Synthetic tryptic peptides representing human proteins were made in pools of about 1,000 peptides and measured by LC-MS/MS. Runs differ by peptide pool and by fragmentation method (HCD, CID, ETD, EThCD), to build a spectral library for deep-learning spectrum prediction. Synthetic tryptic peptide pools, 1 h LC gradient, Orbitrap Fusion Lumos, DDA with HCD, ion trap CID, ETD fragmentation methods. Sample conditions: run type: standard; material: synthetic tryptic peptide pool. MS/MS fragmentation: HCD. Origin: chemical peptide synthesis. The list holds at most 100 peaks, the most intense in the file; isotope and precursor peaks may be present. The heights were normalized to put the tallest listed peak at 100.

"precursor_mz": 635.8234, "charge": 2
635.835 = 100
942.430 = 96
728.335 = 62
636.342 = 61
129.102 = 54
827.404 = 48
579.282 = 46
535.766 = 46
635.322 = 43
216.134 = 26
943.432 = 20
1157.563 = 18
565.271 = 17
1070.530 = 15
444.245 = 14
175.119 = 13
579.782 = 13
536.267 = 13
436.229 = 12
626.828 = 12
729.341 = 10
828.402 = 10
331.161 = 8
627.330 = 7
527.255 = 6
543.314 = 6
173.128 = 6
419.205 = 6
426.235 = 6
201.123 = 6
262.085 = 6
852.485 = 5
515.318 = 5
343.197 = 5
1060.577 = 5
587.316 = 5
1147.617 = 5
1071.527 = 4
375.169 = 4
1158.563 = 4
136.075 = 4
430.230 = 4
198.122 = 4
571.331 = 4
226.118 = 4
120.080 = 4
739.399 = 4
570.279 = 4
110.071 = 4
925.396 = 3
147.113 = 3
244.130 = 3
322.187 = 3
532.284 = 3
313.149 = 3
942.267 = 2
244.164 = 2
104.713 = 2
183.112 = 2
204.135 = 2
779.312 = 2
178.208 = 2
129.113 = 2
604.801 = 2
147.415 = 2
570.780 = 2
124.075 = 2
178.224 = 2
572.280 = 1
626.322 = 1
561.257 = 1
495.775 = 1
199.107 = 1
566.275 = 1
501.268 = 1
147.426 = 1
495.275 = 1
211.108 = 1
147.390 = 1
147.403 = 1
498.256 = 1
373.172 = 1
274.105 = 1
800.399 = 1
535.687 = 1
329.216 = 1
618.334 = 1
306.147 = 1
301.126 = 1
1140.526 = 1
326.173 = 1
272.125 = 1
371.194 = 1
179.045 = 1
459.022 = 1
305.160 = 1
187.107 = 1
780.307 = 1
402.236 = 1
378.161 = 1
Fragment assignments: y1 175.119, y2 322.187, y3 436.229, y4 565.271, y5 728.335, y6 827.404, y7 942.430, y8 1070.530, y8²⁺ 535.766, y9 1157.563, y9²⁺ 579.282, b2 201.123, b3 329.216, b4 444.245, b5 543.314, y2-NH3 305.160, y3-NH3 419.205, y7-NH3 925.396, y8-NH3²⁺ 527.255, y9-NH3 1140.526, y9-H2O²⁺ 570.279, b2-H2O 183.112, b4-H2O 426.235, a2 173.128, a5 515.318, internal-SK-H2O 198.122, internal-SK 216.134, internal-KD 244.130, internal-SKD-H2O 313.149, internal-SKD 331.161, internal-KDV 343.197, internal-DVY 378.161, internal-SKDV 430.230, immonium F 120.080, immonium R 129.113, immonium Y 136.075, y8²⁺ iso1 536.267, y4 iso1 566.275, y9-H2O²⁺ iso1 570.780, y9²⁺ iso1 579.782, y5 iso1 729.341, y6 iso1 828.402, y7 iso1 943.432, y8 iso1 1071.527, y9 iso1 1158.563
Potential peptides:
  ISKDVYENFR (99%)
Molecular formula: C57H87N15O18; Precursor mass error: -2.4 ppm; Matched intensity: 61%; Neutral mass: 1269.632 Da